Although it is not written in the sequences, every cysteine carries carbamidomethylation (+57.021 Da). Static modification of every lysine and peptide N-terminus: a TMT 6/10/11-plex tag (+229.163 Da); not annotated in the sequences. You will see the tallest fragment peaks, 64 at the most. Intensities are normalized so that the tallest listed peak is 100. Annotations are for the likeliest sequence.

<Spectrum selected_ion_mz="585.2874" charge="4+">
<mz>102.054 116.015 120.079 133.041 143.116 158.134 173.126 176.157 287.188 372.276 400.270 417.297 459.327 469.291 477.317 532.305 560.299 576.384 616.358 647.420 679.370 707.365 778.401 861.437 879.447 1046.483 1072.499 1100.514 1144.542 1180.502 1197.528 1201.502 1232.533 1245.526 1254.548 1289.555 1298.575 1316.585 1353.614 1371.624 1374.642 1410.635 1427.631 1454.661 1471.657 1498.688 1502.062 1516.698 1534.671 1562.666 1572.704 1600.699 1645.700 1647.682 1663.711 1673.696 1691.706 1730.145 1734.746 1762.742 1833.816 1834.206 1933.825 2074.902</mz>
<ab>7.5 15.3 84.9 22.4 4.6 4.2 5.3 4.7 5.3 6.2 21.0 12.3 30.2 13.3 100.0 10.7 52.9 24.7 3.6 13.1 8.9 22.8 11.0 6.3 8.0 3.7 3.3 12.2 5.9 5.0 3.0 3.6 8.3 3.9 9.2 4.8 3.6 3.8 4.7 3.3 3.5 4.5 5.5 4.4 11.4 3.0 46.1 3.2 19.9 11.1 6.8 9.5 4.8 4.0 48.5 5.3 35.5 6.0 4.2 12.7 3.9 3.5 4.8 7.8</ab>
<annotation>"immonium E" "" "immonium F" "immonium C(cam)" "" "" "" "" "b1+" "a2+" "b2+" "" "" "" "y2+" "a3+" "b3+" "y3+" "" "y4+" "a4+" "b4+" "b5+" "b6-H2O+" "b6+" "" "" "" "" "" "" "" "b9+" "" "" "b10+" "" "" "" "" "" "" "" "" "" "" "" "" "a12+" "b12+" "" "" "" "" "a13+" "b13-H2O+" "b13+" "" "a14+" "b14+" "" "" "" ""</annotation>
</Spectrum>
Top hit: GLCFATVTDGLCEAVTK and a calcium ion in place of two protons (+37.947 Da), position not fixed by the fragments
P(correct): 0.90
Alternative assignments: -
Protein match: Uncharacterized protein (NEMVEDRAFT_v1g212, A7SBZ1)
Location: 574-590
Organism: Nematostella vectensis

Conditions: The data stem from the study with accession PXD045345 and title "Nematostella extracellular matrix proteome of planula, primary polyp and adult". The origin of the sample is Nematostella vectensis. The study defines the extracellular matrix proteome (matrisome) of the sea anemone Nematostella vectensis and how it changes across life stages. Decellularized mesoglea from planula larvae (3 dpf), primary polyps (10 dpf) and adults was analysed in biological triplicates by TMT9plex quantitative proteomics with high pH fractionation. Experimental condition: material: decellularized mesoglea (extracellular matrix). The digesting enzyme was trypsin. Spectra were acquired on Q Exactive.